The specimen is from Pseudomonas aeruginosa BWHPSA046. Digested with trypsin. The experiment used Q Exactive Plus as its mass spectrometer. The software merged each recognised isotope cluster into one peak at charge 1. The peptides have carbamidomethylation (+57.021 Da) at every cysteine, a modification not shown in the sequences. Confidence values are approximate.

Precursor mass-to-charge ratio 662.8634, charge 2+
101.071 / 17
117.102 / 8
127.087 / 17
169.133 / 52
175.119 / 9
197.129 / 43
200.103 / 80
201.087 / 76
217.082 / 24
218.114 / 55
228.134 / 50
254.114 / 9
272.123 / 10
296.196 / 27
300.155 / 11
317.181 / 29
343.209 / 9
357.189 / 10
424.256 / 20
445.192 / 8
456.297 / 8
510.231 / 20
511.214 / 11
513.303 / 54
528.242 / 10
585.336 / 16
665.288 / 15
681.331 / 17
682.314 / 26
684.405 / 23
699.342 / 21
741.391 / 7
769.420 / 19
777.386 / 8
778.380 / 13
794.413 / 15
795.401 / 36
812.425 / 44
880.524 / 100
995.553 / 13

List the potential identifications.
EAAANAK[+43.0058]IPVVQA
Certainty: 0.90

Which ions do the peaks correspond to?
- immonium Q, 101.071
- PV-CO internal, 169.133
- PV internal, 197.129
- y(2)-H2O, 200.103
- b(2), 201.087
- y(2), 218.114
- VQ internal, 228.134
- b(3)-H2O, 254.114
- b(3), 272.123
- PVV internal, 296.196
- y(3)-NH3, 300.155
- y(3), 317.181
- NAK[+43.0058] internal, 357.189
- PVVQ internal, 424.256
- b(6)-H2O, 510.231
- b(6)-NH3, 511.214
- y(5), 513.303
- b(6), 528.242
- b(7)-H2O, 681.331
- b(7)-NH3, 682.314
- b(7), 699.342
- b(8)-H2O, 794.413
- b(8)-NH3, 795.401
- b(8), 812.425

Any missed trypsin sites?
None present.

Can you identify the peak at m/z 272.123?
m/z 272.123 is b(3): the first 3 residues (EAA), charge 1+.